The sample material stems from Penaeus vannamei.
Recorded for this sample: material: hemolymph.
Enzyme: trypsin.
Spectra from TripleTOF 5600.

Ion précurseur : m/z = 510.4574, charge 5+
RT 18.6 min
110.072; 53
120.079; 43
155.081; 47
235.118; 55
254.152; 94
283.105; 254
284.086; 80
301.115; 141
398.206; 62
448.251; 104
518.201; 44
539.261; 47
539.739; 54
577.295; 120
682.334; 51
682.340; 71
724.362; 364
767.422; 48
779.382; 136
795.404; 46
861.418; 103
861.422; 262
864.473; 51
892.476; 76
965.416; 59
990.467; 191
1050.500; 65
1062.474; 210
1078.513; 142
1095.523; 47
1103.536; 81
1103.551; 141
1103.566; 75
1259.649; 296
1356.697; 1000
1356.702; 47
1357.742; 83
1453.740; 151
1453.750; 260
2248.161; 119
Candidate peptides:
1) QGDPHGKFDLPPGVLEHFETATR	90%
Calculated monoisotopic mass: 2547.2506 Da | Error: -0.0 ppm | Cleavages seen: 10 of 22 | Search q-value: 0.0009 | Residues the ladder does not order: Q1-D3, P4-L10, G13-V14, T20-R23
Fragment matches:
y4: 448.251
y5: 577.295
y6: 724.362
y7: 861.422
y8: 990.467
y9: 1103.551
y11: 1259.649
y12: 1356.697
y13: 1453.740
y20: 2248.161
b3: 301.115
b10: 1095.523
b3-H2O: 283.105
b3-NH3: 284.086
b5-NH3: 518.201
b9-NH3: 965.416
b10-H2O++: 539.261
internal PG: 155.081
internal PH: 235.118
internal PGV: 254.152
internal PHGKFD: 682.334
H immonium: 110.072
F immonium: 120.079